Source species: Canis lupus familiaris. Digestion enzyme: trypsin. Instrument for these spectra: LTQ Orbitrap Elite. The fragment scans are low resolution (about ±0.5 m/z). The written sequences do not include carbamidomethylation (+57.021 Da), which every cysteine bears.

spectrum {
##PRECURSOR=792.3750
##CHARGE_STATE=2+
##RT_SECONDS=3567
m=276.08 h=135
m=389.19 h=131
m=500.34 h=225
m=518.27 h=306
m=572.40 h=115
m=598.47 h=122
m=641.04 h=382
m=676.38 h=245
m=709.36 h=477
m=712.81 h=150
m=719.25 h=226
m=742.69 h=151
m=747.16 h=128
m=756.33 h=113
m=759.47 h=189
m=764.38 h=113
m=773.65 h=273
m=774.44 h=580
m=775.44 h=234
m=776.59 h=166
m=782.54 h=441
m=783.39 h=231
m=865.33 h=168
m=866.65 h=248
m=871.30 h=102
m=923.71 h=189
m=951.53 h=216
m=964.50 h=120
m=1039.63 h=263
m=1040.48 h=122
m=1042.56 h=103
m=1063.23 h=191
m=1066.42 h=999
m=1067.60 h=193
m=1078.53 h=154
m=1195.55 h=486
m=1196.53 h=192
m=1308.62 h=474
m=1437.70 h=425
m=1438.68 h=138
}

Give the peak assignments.
b9 (1066.42); b10 (1195.55); b11 (1308.62); b12 (1437.70); y4 (518.27); b6 (719.25); y4-H2O (500.34); b8 (951.53); b9 isotope (1067.60); b10 isotope (1196.53); y7 (865.33); y9 (1078.53); b12 isotope (1438.68); y2 (276.08); y3 (389.19); b10(2+) (598.47); y8 (964.50); y6 (764.38)

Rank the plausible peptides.
#1 YGRENVTMDEIEK (confidence 99%)